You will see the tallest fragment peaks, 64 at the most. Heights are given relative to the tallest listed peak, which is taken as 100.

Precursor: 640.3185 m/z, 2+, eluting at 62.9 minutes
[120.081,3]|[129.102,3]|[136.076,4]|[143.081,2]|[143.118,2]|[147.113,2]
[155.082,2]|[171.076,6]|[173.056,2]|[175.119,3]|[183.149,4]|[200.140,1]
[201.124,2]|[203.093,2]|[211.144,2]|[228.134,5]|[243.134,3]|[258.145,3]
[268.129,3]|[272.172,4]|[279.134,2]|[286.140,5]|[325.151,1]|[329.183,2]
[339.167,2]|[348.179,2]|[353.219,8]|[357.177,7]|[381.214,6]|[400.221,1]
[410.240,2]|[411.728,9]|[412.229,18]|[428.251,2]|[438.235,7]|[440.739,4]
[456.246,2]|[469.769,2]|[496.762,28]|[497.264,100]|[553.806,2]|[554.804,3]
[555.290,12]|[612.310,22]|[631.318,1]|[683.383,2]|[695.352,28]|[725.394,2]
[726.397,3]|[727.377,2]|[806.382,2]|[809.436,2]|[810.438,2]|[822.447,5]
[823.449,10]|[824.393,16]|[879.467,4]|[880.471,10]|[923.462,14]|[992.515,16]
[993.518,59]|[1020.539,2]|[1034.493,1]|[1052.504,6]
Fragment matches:
* 695.352 = y5
* 824.393 = y6
* 923.462 = y7
* 438.235 = b5-H2O
* 357.177 = b4
* 1052.504 = y8
* 228.134 = b3
* 272.172 = y2
* 136.076 = immonium Y
* 175.119 = y1
* 329.183 = a4
* 428.251 = a5
* 456.246 = b5
* 806.382 = y6-H2O
* 339.167 = b4-H2O
* 348.179 = y5 2+
* 200.140 = a3
* 631.318 = precursor-H2O 2+
* 1034.493 = y8-H2O
Proposed peptide: GGLQ[+0.9840]VEPYYPR
Probability: 99%
Other contenders: none
Molecular formula: C59H86N14O18
Theoretical neutral mass: 1278.6245 Da
Matched intensity: 22%
Cleavages seen: 6 of 10
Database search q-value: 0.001
Protein match: Matrix metalloproteinase-28 (MMP28, Q9H239)
Protein positions: 444-454
Species: Homo sapiens

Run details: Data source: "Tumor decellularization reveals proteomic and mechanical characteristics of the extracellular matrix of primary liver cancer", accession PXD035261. Sample source (organism): Homo sapiens. Digestion was done with trypsin. Fragmentation by HCD; spectra measured on Orbitrap Fusion Lumos.